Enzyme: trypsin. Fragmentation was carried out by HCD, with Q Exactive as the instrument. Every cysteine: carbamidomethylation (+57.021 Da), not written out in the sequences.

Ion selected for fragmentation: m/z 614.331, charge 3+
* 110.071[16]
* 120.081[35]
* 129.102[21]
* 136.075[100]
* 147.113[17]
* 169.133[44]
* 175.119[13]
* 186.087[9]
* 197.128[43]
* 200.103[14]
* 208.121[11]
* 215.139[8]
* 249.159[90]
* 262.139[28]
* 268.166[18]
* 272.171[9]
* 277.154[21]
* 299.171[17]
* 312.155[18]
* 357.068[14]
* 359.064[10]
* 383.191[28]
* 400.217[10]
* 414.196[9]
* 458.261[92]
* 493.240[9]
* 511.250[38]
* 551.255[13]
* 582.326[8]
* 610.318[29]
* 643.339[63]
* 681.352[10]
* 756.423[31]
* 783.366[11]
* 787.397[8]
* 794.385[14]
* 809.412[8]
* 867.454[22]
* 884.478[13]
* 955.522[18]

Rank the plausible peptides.
YLPVADQVAQLGQPVDK, probability 99%

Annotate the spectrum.
* 147.113 = y1
* 262.139 = y2
* 458.261 = y4
* 643.339 = y6
* 756.423 = y7
* 884.478 = y8
* 955.522 = y9
* 277.154 = b2
* 787.397 = b7
* 129.102 = y1-H2O
* 867.454 = y8-NH3
* 249.159 = a2
* 169.133 = internal-PV-CO
* 186.087 = internal-GQ
* 197.128 = internal-PV
* 200.103 = internal-AQ
* 268.166 = internal-PVA
* 299.171 = internal-QVA
* 312.155 = internal-PVD
* 383.191 = internal-PVAD
* 414.196 = internal-VADQ
* 511.250 = internal-PVADQ
* 610.318 = internal-PVADQV
* 136.075 = Imm-Y

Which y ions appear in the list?
y1, y2, y4, y6, y7, y8 and y9.

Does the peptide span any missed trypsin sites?
No missed sites.

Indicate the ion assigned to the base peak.
The signal at m/z 136.075 corresponds to Imm-Y, namely the immonium ion of tyrosine.

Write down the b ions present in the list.
b2 and b7.